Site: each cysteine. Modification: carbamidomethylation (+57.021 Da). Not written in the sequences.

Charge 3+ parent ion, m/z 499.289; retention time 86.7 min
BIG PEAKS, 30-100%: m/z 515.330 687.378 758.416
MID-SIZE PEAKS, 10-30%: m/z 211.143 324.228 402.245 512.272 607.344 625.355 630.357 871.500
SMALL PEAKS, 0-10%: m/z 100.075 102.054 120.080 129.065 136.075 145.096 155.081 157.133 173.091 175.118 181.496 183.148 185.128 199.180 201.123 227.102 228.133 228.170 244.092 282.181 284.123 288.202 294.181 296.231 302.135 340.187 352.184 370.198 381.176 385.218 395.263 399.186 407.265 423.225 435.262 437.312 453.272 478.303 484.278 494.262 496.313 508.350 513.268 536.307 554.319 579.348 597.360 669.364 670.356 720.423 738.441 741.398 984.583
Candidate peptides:
- ATEPLIIAGDLNLR [confident]
Modifications: none | Formula: C66H114N18O21 | Monoisotopic mass: 1494.8406 Da | Matched intensity: 87% | Bonds covered: 12 of 13 | Source protein: Endonuclease/exonuclease/phosphatase family protein (TGME49_249030, A0A125YSS0) | Residues: 408-421
Assigned peaks: {"102.054": "imm E", "129.065": "int. AG", "145.096": "a2", "155.081": "b2-H2O", "157.133": "int. IA-CO", "173.091": "b2", "175.118": "y1", "183.148": "int. PL-CO", "185.128": "int. IA", "211.143": "int. PL", "227.102": "int. EP", "228.133": "int. LN", "244.092": "int. AGD", "284.123": "b3-H2O", "288.202": "y2", "302.135": "b3", "324.228": "int. PLI", "340.187": "int. EPL", "381.176": "b4-H2O", "385.218": "y3-NH3", "399.186": "b4", "402.245": "y3", "437.312": "int. PLII", "453.272": "int. EPLI", "484.278": "y9-NH3++", "494.262": "b5-H2O", "508.350": "int. PLIIA", "512.272": "b5", "515.330": "y4", "597.360": "a6", "607.344": "b6-H2O", "625.355": "b6", "630.357": "y5", "669.364": "y6-H2O", "670.356": "y6-NH3", "687.378": "y6", "720.423": "b7-H2O", "738.441": "b7", "758.416": "y7", "871.500": "y8", "984.583": "y9"}

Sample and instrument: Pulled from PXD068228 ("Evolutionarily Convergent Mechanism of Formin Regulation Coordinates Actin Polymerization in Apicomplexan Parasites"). Taxon: Toxoplasma gondii ME49. The digestion used trypsin. The instrument used was Orbitrap Eclipse.